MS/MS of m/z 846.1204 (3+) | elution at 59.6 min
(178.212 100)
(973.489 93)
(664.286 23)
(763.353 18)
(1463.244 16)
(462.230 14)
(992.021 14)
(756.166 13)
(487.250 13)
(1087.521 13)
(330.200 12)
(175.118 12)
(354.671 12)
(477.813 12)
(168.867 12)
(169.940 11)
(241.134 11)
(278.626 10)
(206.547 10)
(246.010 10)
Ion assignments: 175.118 y1 +R, 462.230 y4 +DAT, 664.286 y6 +SD, 763.353 y7 +V, 973.489 y9 +PL, 487.250 y9(2+), 1087.521 y10 +N
Leading candidate: VAKLPTQLIDPSWNPLVSDDATR
Estimated probability: 90%
Modifications: none | Molecular formula: C113H182N30O36 | Monoisotopic mass: 2535.3333 Da | Precursor error: +2.4 ppm | Intensity explained: 43% | Cleavages seen: 6 of 22 | Observed mass: 2535.339 Da | Order not fixed by the main ion series: V1-W13, P15-L16, S18-D19, D20-T22

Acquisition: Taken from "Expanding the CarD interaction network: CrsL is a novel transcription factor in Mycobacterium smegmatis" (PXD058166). Species sampled: Mycolicibacterium smegmatis. Experimental condition: material: cells; genotype: ApeB-FLAG; treatment: anhydrotetracycline induction; dose: 10 ng/mL anhydrotetracycline; time: stationary phase (24 h); medium: Middlebrook 7H9 with 0.2% glycerol and 0.05% Tween 80; extract: anti-FLAG immunoprecipitation eluate. Enzyme: trypsin. The peptide ions were fragmented by HCD; the mass spectrometer was Orbitrap Fusion Lumos.